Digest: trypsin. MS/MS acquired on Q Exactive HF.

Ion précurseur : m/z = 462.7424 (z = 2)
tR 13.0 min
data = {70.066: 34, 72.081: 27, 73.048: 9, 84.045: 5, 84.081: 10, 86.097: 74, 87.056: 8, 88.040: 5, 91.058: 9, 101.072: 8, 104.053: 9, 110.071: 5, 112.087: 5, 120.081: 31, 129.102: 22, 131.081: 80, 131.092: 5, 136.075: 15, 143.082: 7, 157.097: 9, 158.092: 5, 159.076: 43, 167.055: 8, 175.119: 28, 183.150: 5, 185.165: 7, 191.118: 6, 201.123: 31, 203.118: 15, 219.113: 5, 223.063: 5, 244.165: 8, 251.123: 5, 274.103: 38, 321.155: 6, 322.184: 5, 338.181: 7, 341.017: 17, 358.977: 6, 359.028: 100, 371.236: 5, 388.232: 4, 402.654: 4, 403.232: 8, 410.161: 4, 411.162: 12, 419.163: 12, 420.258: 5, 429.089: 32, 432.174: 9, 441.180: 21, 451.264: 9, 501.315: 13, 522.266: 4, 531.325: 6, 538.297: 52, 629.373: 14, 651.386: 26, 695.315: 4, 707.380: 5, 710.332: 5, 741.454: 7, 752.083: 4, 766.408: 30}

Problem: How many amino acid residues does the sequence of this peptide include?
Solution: 8 amino acid residues.

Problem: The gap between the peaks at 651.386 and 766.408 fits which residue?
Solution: Observed difference: 115.022. Matching residue: aspartate (D). Residue mass: 115.027.

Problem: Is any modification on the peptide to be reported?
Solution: No reportable modification.

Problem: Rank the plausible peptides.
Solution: SADLSLYR
Confidence: high, 99%

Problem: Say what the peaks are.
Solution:
131.08: a2
86.10: immonium L/I
538.30: y4
159.08: b2
274.10: b3
201.12: internal LS
766.41: y6
175.12: y1
651.39: y5
136.08: immonium Y
451.26: y3
338.18: y2
321.16: y2-NH3
158.09: y1-NH3
88.04: immonium D
112.09: immonium R-NH3

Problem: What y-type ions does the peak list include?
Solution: y1, y2, y3, y4, y5 and y6.

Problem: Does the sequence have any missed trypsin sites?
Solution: Zero.

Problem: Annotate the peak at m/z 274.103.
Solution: m/z: 274.103 | Ion: b3 | Description: the first 3 residues (SAD), charge 1+

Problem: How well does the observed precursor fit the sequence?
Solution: The computed m/z is 462.7429; the error is therefore -1.1 ppm.